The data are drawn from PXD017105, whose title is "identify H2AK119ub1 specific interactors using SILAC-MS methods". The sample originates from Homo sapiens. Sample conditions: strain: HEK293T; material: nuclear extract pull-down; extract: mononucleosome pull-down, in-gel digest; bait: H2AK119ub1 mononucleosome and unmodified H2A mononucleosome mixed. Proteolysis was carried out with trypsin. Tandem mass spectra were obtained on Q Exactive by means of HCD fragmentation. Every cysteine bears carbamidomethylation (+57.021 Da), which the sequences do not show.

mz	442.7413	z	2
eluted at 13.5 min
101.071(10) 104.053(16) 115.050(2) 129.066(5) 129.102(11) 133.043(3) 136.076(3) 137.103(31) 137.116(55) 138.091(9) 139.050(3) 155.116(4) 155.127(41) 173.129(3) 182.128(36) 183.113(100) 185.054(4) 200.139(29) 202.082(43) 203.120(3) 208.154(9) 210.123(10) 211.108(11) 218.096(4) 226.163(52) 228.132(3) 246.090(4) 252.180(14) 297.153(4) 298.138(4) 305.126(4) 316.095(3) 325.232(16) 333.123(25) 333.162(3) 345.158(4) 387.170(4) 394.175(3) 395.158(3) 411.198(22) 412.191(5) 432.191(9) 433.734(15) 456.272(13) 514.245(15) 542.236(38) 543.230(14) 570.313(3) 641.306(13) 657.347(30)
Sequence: QVSNMVAK[+8.0142] (almost certain)
Modifications: a heavy SILAC label on K8; Formula: C30[13C]6H65N9[15N]2O12S; Monoisotopic mass: 883.4677 Da; Precursor error: +0.4 ppm; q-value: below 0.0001; Protein: DNA-dependent protein kinase catalytic subunit (PRKDC, P78527); Location: 322-329; Precursor neutral mass: 883.468 Da; Order taken from the database: Q1-V2
Assigned peaks: y1+ = 155.127, y2+ = 226.163, y3+ = 325.232, y4+ = 456.272, y5+ = 570.313, y6+ = 657.347, b2+ = 228.132, y1-H2O+ = 137.116, y2-H2O+ = 208.154, b2-H2O+ = 210.123, b2-NH3+ = 211.108, b3-H2O+ = 297.153, b3-NH3+ = 298.138, b4-H2O+ = 411.198, b5-H2O+ = 542.236, b6-H2O+ = 641.306, a1+ = 101.071, a2+ = 200.139, prec-H2O++ = 433.734, int. SN = 202.082, int. NM-CO = 218.096, int. NM = 246.090, int. SNM = 333.123, int. NMV = 345.158, int. VSNM = 432.191, imm. M = 104.053